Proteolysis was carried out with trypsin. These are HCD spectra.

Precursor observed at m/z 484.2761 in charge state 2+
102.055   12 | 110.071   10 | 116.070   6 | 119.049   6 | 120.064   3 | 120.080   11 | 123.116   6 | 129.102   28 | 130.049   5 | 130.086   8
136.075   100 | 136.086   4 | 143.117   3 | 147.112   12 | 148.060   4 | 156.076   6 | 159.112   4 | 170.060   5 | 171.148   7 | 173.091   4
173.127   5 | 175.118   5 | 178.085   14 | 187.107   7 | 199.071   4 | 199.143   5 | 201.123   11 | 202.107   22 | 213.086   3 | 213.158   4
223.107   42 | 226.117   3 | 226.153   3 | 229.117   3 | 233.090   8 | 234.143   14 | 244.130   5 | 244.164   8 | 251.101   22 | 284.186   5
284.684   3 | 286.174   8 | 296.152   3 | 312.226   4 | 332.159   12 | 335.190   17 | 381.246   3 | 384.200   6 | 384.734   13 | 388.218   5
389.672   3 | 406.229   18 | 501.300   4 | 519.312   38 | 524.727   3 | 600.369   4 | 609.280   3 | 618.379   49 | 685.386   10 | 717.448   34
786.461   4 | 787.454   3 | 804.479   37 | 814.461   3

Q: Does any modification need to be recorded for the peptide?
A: No, none.

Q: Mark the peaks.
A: y1 (147.11), y2 (234.14), y3 (335.19), y4 (406.23), y5 (519.31), y6 (618.38), y7 (717.45), y8 (804.48), b2 (251.10), y1-H2O (129.10), y1-NH3 (130.09), y4-H2O (388.22), y5-H2O (501.30), y6-H2O (600.37), y8-H2O (786.46), y8-NH3 (787.45), b2-H2O (233.09), b3-H2O (332.16), a2 (223.11), int(SV-CO) (159.11), int(VV-CO) (171.15), int(AT) (173.09), int(SV) (187.11), int(VV) (199.14), int(VL) (213.16), int(SVV) (286.17), int(VVL) (312.23), imm. Y (136.08)

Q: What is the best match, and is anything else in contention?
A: YSVVLATSK (0.99)

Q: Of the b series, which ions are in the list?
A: b2.